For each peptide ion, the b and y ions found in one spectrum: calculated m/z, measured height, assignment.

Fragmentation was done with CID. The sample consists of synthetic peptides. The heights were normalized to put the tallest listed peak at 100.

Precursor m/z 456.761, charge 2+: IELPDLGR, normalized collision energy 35
232.140	1	y2
243.134	69	b2
279.156	3	y5^2+
335.698	27	y6^2+
345.224	5	y3
356.218	44	b3
557.304	100	y5
568.298	2	b5
670.388	93	y6
799.431	8	y7

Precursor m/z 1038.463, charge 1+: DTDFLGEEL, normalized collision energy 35
447.209	2	y4
479.177	3	b4
560.293	8	y5
592.261	20	b5
649.283	6	b6
707.361	7	y6
778.325	52	b7
822.388	6	y7
907.368	100	b8
923.436	7	y8

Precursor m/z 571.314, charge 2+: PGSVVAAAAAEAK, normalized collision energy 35
218.150	8	y2
242.114	11	b3
341.182	24	b4
347.193	4	y3
401.227	1	y9^2+
418.230	10	y4
440.250	27	b5
489.267	19	y5
494.277	2	y11^2+
511.287	15	b6
560.304	26	y6
582.325	6	b7
631.341	52	y7
653.362	8	b8
702.378	100	y8
724.399	8	b9
795.436	5	b10
801.446	82	y9
900.515	9	y10
924.479	12	b11
987.547	14	y11
995.516	3	b12
1044.568	9	y12

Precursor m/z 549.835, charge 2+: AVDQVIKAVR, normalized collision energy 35
171.113	4	b2
175.119	8	y1
274.187	7	y2
286.140	6	b3
343.240	7	y6^2+
345.224	30	y3
377.727	2	b7^2+
407.269	25	y7^2+
413.245	3	b8^2+
414.198	9	b4
462.779	3	b9^2+
464.782	100	y8^2+
473.319	37	y4
513.267	19	b5
514.317	19	y9^2+
586.404	55	y5
626.351	12	b6
685.472	26	y6
754.446	5	b7
813.531	8	y7
825.483	7	b8
924.551	13	b9
928.557	33	y8

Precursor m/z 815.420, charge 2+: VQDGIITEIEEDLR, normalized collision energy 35
288.203	9	y2
343.161	4	b3
400.183	3	b4
403.230	4	y3
513.267	13	b5
532.273	10	y4
626.351	12	b6
661.315	26	y5
727.398	4	b7
765.886	3	y13^2+
774.399	26	y6
856.441	8	b8
903.442	25	y7
969.525	9	b9
1004.490	88	y8
1098.568	5	b10
1117.573	100	y9
1227.610	3	b11
1230.658	5	y10
1287.679	10	y11
1342.637	8	b12
1402.706	34	y12
1455.721	3	b13

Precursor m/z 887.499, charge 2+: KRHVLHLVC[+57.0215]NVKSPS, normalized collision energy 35
285.203	2	b2
418.230	3	y4
442.783	1	b7^2+
517.298	3	y5
521.331	5	b4
570.795	5	y10^2+
572.332	4	b9^2+
627.337	3	y11^2+
629.354	19	b10^2+
634.415	7	b5
676.871	2	y12^2+
678.888	60	b11^2+
742.935	70	b12^2+
745.401	7	y13^2+
771.474	13	b6
786.451	35	b13^2+
791.372	10	y7
823.451	22	y14^2+
834.978	100	b14^2+
983.626	25	b8
1003.524	8	y9
1140.583	14	y10
1143.657	1	b9
1253.667	7	y11
1257.700	4	b10
1356.768	14	b11
1484.863	3	b12
1489.794	2	y13

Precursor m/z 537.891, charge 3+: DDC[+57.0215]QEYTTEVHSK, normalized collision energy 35
231.061	13	b2
234.145	3	y2
235.640	1	y4^2+
300.161	1	y5^2+
350.685	7	y6^2+
371.204	5	y3
391.092	7	b3
401.209	9	y7^2+
470.272	10	y4
482.740	14	y8^2+
519.150	3	b4
547.262	8	y9^2+
599.315	8	y5
611.291	30	y10^2+
648.193	7	b5
689.764	3	b11^2+
691.306	100	y11^2+
700.362	13	y6
748.820	2	y12^2+
801.410	6	y7
811.256	3	b6
912.304	1	b7

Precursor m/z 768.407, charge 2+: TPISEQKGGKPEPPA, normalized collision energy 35
284.160	85	y3
312.192	4	b3
376.701	1	y8^2+
399.224	5	b4
413.203	1	y4
449.735	3	b9^2+
504.777	2	y10^2+
510.256	26	y5
513.783	3	b10^2+
528.266	10	b5
562.309	1	b11^2+
569.299	2	y11^2+
612.815	39	y12^2+
626.830	5	b12^2+
638.351	10	y6
656.325	17	b6
669.357	14	y13^2+
675.357	40	b13^2+
695.372	18	y7
717.883	25	y14^2+
723.883	15	b14^2+
752.394	56	y8
784.420	18	b7
841.441	9	b8
880.489	20	y9
898.463	10	b9
1008.547	13	y10
1026.558	55	b10
1123.611	6	b11
1137.590	8	y11
1224.622	26	y12
1252.653	100	b12
1337.706	4	y13

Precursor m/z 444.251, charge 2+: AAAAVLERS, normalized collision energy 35
143.081	6	b2
214.119	6	b3
262.151	7	y2
285.156	15	b4
337.695	1	y6^2+
373.214	7	y7^2+
384.224	32	b5
391.194	100	y3
408.732	5	y8^2+
497.308	17	b6
504.278	43	y4
603.346	22	y5
626.351	5	b7
674.383	9	y6
745.420	11	y7
782.452	10	b8

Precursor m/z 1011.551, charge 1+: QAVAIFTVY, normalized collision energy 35
370.208	2	b4
382.197	2	y3
483.293	6	b5
529.266	2	y4
630.361	10	b6
642.350	3	y5
713.387	16	y6
731.409	21	b7
812.455	100	y7
830.477	92	b8

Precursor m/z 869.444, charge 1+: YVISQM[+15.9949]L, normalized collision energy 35
263.139	8	b2
279.137	25	y2
376.223	9	b3
407.196	21	y3
463.255	6	b4
494.228	78	y4
591.314	44	b5
607.312	100	y5
706.380	1	y6
738.349	84	b6

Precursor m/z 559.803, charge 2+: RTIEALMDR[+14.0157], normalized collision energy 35
189.135	35	y1
304.162	1	y2
342.706	1	b6^2+
371.240	2	b3
435.202	3	y3
500.283	18	b4
548.286	4	y4
571.320	4	b5
619.323	22	y5
684.404	10	b6
748.366	6	y6
815.444	11	b7
861.450	8	y7
930.471	100	b8
962.498	18	y8

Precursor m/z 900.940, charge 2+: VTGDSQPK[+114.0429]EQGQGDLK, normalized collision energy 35
260.197	3	y2
373.172	3	b4
375.224	1	y3
432.245	5	y4
460.204	2	b5
560.304	2	y5
588.262	17	b6
607.312	25	y10^2+
617.325	13	y6
671.341	1	y11^2+
714.857	16	y12^2+
745.384	9	y7
771.345	1	b14^2+
772.371	3	y13^2+
800.882	17	y14^2+
827.887	2	b15^2+
851.406	6	y15^2+
874.427	16	y8
927.453	5	b8
1056.496	7	b9
1116.564	3	y9
1184.554	6	b10
1213.617	100	y10
1241.576	1	b11
1341.676	2	y11
1369.634	4	b12
1426.656	1	b13
1428.708	2	y12
1541.683	12	b14

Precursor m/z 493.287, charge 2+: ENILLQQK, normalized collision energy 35
147.113	2	y1
244.093	8	b2
258.661	5	y4^2+
275.171	13	y2
357.177	11	b3
371.745	7	y6^2+
403.230	100	y3
428.766	1	y7^2+
470.261	9	b4
516.314	94	y4
583.345	8	b5
629.398	66	y5
711.404	3	b6
742.482	14	y6
839.462	2	b7